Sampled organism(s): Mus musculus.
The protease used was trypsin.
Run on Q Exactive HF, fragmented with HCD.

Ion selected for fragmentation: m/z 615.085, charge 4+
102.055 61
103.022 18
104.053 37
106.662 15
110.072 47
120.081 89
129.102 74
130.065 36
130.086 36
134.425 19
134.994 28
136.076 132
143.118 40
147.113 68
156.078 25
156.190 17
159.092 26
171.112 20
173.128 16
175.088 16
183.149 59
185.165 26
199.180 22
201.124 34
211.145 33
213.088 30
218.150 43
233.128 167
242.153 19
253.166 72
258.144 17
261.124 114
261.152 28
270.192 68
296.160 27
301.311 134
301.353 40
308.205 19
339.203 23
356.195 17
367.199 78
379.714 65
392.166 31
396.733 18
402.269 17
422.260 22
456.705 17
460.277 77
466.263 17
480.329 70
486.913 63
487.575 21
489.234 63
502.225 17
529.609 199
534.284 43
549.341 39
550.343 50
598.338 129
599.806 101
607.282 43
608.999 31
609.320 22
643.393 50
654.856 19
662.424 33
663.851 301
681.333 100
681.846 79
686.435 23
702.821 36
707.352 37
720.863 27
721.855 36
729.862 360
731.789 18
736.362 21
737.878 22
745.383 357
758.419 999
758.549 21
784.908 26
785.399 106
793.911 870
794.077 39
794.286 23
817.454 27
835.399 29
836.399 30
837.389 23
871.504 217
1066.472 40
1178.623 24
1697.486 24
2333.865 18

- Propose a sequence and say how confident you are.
  LRPLYDIPYMFEAREFLRK (99%)

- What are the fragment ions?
  758.42 → b6
793.91 → y12(2+)
745.38 → y11(2+)
663.85 → y10(2+)
871.50 → b7
529.61 → y12(3+)
233.13 → int PY-CO
136.08 → Imm-Y
598.34 → y9(2+)
261.12 → int PY
785.40 → y12-NH3(2+)
120.08 → Imm-F
460.28 → y7(2+)
129.10 → y1-H2O
253.17 → b2-NH3
480.33 → b4
270.19 → b2
147.11 → y1
379.71 → b6(2+)
489.23 → int PLYD
102.06 → Imm-E
183.15 → int PL-CO
643.39 → b5
104.05 → Imm-M
130.09 → y1-NH3
211.15 → int PL
392.17 → int PYM
784.91 → y12-H2O(2+)
1178.62 → y9-NH3
Apparently also in the isolation window: ARESYVETELIFALAK, 3+, precursor 614.00. Ions: y2 218.15, y4 402.27, y5 549.34, b5 607.28, y6 662.42, b7 835.40